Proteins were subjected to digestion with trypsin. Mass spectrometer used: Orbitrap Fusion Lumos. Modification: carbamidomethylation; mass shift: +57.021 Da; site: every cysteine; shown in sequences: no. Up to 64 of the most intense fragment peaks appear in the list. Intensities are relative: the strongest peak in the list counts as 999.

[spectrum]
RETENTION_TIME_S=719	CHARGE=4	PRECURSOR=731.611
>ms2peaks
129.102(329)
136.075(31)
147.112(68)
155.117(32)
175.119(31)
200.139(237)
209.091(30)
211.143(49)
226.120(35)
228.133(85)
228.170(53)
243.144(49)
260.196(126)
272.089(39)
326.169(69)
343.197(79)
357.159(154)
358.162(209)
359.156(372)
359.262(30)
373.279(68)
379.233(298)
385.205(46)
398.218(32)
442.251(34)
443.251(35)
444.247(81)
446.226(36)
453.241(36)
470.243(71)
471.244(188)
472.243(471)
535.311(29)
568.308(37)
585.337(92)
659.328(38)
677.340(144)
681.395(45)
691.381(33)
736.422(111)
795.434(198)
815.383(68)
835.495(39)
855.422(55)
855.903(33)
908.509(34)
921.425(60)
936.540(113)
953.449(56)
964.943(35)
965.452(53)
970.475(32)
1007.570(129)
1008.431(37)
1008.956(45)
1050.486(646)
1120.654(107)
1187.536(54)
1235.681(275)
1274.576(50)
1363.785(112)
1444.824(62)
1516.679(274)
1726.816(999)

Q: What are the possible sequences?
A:
#1 NINKPLDISSDPLNQSHPSGMLCVMR	very high, 99%

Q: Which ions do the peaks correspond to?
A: y1 = 175.119, a2 = 200.139, b2 = 228.133, internal PLD = 326.169, b7 2+ = 398.218, b4-NH3 = 453.241, internal PLNQSH = 677.340, b7 = 795.434, y14 2+ = 815.383, b8 = 908.509, y16 2+ = 921.425, y17 2+ = 964.943, y17 2+ isotope = 965.452, y9 = 1050.486, y10 = 1187.536, y11 = 1274.576, y13 = 1516.679, y15 = 1726.816

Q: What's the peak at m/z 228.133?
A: The ion observed at m/z 228.133 is b2. It represents the first 2 residues (NI), charge 1+.

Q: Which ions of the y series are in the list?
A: y1, y9, y10, y11, y13, y14, y15, y16 and y17.

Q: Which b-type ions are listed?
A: b2, b7 and b8.